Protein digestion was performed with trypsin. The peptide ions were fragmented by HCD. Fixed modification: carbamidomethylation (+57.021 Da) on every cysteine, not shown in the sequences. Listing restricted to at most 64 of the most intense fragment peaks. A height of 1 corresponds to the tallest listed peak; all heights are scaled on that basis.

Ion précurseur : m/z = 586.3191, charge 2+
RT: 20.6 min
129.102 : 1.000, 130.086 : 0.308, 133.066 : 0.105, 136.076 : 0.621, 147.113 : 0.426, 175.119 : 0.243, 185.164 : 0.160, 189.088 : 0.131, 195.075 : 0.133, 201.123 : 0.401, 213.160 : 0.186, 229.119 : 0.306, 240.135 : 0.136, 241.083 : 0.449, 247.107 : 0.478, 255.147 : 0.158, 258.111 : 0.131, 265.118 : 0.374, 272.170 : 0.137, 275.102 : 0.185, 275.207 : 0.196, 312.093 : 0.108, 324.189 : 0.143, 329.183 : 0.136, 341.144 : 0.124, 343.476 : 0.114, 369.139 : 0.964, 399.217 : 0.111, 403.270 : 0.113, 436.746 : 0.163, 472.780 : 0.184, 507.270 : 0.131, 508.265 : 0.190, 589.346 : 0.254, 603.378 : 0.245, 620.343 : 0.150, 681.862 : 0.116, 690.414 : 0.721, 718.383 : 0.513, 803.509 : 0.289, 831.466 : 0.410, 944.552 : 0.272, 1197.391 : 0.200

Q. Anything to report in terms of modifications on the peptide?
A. Modified: yes (cyclisation to pyroglutamate on the N-terminus).

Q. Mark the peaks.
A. y(1) +K 147.113; y(2) +K 275.207; y(3) +Q 403.270; y(5) +SI 603.378; y(6) +S 690.414; y(7) +L 803.509; b(2) +(pyro)-QE 241.083; b(3) +Q 369.139; y(1)-H2O 129.102; y(1)-NH3 130.086; a(3) 341.144; internal-QLS 329.183

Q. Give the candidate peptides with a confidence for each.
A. (pyro)-QEQLSSIQKK (99%)

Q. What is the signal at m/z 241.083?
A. The peak at m/z 241.083 is b(2): the first 2 residues (QE), charge 1+.

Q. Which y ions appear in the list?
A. y1, y2, y3, y5, y6 and y7.

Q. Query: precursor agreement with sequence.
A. The m/z calculates to 586.3195, so the error is -0.7 ppm.

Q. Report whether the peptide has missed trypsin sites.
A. 1 missed, following K9.